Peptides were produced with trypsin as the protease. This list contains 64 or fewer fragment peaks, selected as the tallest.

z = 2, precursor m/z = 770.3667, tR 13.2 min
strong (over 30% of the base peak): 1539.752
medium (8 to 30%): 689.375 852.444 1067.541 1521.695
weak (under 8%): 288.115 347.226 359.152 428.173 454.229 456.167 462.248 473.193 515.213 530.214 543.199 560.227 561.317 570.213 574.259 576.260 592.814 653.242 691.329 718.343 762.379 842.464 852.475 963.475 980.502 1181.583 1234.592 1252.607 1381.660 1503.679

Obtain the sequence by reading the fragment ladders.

Precursor at m/z 770.3667 and 2+, hence neutral mass 1538.719 Da.

y series, C-terminal end first, starting from the mass of water plus a proton (19.018):
y? 347.226: +328.208 = a gap, left open
y? 462.248: +115.022 = D
y? 561.317: +99.069 = V
y? 689.375: +128.058 = Q
y? 852.444: +163.069 = Y
y? 980.502: +128.058 = Q
y? 1067.541: +87.039 = S
y? 1181.583: +114.042 = N
y? 1252.607: +71.024 = A
y? 1381.660: +129.053 = E
How far from the last y ion to MH+? 158.07 = a gap, perhaps A + S, or G + T

b series from the N-terminal end, starting value H+ (1.007):
b? 288.115: +287.108 = a gap, perhaps T + W
b? 359.152: +71.037 = A
b? 473.193: +114.041 = N
b? 560.227: +87.034 = S

So far the sequence reads (158.07 Da)EANSQYQVD(328.208 Da), with masses in place of the unread parts.

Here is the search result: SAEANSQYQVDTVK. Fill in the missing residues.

- SA: calculated 158.069, observed 158.07
- TVK: calculated 328.211, observed 328.208
Calculated mass 1538.721 Da; observed 1538.719 Da.

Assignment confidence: 0.99
Peak identities: 288.115: b3 | 347.226: y3 | 359.152: b4 | 456.167: b5-NH3 | 462.248: y4 | 473.193: b5 | 543.199: b6-NH3 | 560.227: b6 | 561.317: y5 | 689.375: y6 | 691.329: y12++ | 718.343: y13-NH3++ | 852.444: y7 | 963.475: y8-NH3 | 980.502: y8 | 1067.541: y9 | 1181.583: y10 | 1234.592: y11-H2O | 1252.607: y11 | 1381.660: y12